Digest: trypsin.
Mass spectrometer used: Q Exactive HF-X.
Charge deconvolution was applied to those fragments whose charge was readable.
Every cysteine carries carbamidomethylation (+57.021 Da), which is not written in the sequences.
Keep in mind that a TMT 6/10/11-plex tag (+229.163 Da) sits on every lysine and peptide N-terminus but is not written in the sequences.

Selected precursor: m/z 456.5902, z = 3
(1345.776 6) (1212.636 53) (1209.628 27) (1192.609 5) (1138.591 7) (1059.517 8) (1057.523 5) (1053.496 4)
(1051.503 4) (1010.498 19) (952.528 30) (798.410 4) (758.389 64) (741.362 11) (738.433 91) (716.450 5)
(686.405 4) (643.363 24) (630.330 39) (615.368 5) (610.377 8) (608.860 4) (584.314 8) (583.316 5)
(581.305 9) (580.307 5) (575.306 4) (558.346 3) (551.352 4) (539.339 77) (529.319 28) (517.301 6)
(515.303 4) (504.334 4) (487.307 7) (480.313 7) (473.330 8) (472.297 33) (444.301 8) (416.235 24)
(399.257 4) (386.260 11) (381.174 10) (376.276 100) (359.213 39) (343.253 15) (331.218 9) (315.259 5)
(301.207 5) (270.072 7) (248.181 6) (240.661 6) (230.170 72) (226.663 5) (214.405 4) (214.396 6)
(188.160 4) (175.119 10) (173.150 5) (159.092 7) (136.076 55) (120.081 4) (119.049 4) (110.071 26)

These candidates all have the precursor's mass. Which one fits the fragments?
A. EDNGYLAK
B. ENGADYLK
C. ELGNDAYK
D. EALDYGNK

C, namely ELGNDAYK.

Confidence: 0.99
Peak identities: 376.276 y1+ | 539.339 y2+ | 230.170 whole tag | 758.389 b5+ | 136.076 imm(Y) | 359.213 b1+ | 472.297 b2+ | 529.319 b3+ | 643.363 b4+ | 741.362 b5-NH3+ | 331.218 a1+ | 444.301 a2+ | 610.377 y3+ | 615.368 a4+